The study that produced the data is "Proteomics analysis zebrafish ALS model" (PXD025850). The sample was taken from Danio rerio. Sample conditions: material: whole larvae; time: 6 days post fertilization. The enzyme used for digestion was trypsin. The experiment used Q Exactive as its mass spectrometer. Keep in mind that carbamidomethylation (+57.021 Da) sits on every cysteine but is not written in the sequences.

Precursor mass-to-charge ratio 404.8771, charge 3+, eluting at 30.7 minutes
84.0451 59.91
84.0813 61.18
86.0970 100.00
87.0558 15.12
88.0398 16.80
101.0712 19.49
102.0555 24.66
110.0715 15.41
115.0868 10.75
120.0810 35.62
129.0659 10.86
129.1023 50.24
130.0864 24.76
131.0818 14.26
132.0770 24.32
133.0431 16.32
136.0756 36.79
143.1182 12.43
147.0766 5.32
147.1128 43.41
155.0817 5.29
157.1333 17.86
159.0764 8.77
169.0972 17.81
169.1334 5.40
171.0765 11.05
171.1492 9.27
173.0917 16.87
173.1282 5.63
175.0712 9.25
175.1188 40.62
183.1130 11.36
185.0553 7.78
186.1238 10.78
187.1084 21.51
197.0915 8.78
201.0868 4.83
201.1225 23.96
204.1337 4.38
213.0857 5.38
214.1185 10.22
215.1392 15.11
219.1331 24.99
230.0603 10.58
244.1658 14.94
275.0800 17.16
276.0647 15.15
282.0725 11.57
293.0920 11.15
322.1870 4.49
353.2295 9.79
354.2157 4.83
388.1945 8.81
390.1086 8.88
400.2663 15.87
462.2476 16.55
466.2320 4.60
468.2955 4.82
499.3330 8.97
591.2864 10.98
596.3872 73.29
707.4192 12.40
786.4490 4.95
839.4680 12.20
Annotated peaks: {"84.0451": "imm Q-NH3", "84.0813": "imm K-NH3", "87.0558": "imm N", "88.0398": "imm D", "101.0712": "imm Q", "129.1023": "y1-H2O", "130.0864": "y1-NH3", "133.0431": "imm C(cam)", "147.1128": "y1", "186.1238": "a2", "197.0915": "b2-NH3", "214.1185": "b2", "244.1658": "y2", "353.2295": "PVR internal", "354.2157": "y6-NH3++", "390.1086": "NCD internal", "400.2663": "y3", "499.3330": "y4", "596.3872": "y5", "707.4192": "y6-NH3", "839.4680": "y7"}
Sequence: VNCDQPVRPK - 0.99
Modifications: only the fixed ones
Chemical formula: C50H85N17O16S
Theoretical neutral mass: 1211.6081 Da
Mass error: +1.1 ppm
Backbone bonds with an ion: 7 of 9
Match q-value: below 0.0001
Stretches of unproven order: V1-N2, D4-Q5